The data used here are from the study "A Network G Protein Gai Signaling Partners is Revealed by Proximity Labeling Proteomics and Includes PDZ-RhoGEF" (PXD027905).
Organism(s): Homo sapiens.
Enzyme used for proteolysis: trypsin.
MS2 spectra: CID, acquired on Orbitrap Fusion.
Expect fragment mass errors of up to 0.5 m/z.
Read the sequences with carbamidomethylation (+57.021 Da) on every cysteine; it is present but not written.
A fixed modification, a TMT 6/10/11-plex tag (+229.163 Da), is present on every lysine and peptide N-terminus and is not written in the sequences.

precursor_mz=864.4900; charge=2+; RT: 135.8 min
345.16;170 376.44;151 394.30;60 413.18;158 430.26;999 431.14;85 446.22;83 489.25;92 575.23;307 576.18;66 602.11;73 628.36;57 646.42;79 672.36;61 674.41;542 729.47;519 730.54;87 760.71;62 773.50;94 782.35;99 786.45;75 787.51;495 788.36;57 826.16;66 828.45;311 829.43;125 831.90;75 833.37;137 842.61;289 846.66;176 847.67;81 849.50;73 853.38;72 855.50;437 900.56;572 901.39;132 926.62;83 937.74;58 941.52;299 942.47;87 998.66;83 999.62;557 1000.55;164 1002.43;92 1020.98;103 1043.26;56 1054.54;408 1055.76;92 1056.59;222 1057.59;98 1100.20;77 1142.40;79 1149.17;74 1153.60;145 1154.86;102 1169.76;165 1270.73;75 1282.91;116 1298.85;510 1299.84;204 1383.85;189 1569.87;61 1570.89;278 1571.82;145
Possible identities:
1) DTEVLLVGLEPGTR | secure, 99%
Mods: only the fixed ones | Formula: C73[13C]4H131N18[15N]O25 | Calculated monoisotopic mass: 1726.9668 Da | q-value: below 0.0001 | Source protein: Receptor-type tyrosine-protein phosphatase eta (PTPRJ, Q12913) | Protein positions: 327-340 | Order taken from the database: P11-R14
Fragment assignments: 345.16: b1 | 413.18: y4-NH3 | 430.26: y4 | 431.14: y4 M+1 | 446.22: b2 | 575.23: b3 | 576.18: b3 M+1 | 646.42: a4 | 672.36: y6 | 674.41: b4 | 729.47: y7 | 730.54: y7 M+1 | 787.51: b5 | 788.36: b5 M+1 | 828.45: y8 | 829.43: y8 M+1 | 855.50: p-H2O 2+ | 900.56: b6 | 901.39: b6 M+1 | 941.52: y9 | 942.47: y9 M+1 | 999.62: b7 | 1000.55: b7 M+1 | 1054.54: y10 | 1056.59: b8 | 1057.59: b8 M+1 | 1153.60: y11 | 1169.76: b9 | 1270.73: a10 | 1282.91: y12 | 1298.85: b10 | 1299.84: b10 M+1 | 1383.85: y13